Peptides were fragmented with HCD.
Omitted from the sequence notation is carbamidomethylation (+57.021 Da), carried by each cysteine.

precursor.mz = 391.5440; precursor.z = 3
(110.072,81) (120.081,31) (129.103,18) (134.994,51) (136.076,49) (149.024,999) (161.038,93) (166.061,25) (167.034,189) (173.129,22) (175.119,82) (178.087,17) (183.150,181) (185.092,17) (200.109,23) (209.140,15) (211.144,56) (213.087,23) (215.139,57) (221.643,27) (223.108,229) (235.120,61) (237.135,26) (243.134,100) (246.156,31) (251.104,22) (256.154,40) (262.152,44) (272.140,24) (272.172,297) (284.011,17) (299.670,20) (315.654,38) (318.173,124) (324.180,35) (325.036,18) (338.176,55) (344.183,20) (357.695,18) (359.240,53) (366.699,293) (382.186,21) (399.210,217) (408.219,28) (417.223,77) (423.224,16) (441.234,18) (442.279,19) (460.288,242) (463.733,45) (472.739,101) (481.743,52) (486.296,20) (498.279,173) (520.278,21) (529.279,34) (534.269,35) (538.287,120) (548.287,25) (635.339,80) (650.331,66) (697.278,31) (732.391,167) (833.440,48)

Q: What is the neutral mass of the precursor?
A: M = (m/z − 1.00728) × 3 = 1171.610 Da.

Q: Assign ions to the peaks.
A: 366.699 [y6^2]; 399.210 [y3]; 183.150 [a2]; 498.279 [y4]; 732.391 [y6]; 318.173 [y5^2]; 538.287 [b5]; 472.739 [y8-H2O^2]; 243.134 [int. LE]; 175.119 [y1]; 110.072 [Imm-H]; 635.339 [y5]; 417.223 [y7^2]; 235.120 [int. PH]; 215.139 [int. LE-CO]; 211.144 [b2]; 338.176 [b6^2]; 481.743 [y8^2]; 833.440 [y7]; 262.152 [y2]; 529.279 [y9-H2O^2]; 408.219 [y7-H2O^2]; 237.135 [int. HV]; 200.109 [y3^2]; 520.278 [b5-H2O]; 382.186 [y3-NH3]; 344.183 [int. LET]; 441.234 [b4]; 357.695 [y6-H2O^2]; 423.224 [b4-H2O]; 209.140 [int. HV-CO]

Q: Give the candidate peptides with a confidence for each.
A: PLETPHVHSR
Match probability: 0.99

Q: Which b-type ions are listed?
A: b2, b4, b5 and b6.

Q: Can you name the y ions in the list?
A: y1, y2, y3, y4, y5, y6, y7 and y8.

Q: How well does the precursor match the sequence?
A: The calculated m/z comes out at 391.5439, for an error of +0.3 ppm.

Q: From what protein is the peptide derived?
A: Lysosomal alpha-glucosidase (GAA, P10253), residues 194 to 203.